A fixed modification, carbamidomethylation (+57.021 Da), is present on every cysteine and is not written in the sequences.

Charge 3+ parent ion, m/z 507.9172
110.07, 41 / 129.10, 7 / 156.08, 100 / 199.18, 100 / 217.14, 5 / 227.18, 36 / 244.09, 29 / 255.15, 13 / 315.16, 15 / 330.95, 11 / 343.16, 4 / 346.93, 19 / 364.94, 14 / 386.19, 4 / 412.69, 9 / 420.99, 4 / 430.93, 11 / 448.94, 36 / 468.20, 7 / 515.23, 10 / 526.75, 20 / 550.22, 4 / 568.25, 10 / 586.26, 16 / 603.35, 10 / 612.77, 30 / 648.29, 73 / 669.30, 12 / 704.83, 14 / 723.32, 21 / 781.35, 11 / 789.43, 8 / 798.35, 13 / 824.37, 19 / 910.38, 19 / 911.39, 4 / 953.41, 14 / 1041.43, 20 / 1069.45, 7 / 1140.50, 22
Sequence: ILAGDVETHAEMVH [99%]
PTMs: none | Theoretical neutral mass: 1520.7293 Da | Precursor error: +0.3 ppm | Matched intensity: 68% | Backbone bonds with an ion: 12 of 13 | Protein match: Adenylyl cyclase-associated protein 2 (CAP2, P40123) | Residues: 66-79 | Taxon: Homo sapiens | Order not fixed by the main ion series: G4-D5
Assigned peaks: 110.07 -> imm(H); 156.08 -> y1; 199.18 -> a2; 227.18 -> b2; 244.09 -> internal-AGD; 255.15 -> y2; 343.16 -> internal-AGDV; 386.19 -> y3; 412.69 -> y7 2+; 468.20 -> y8-H2O 2+; 515.23 -> y4; 526.75 -> y9 2+; 586.26 -> y5; 612.77 -> y11 2+; 648.29 -> y12 2+; 704.83 -> y13 2+; 723.32 -> y6; 824.37 -> y7; 953.41 -> y8

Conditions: Source species: Homo sapiens. Which fragmentation method? HCD.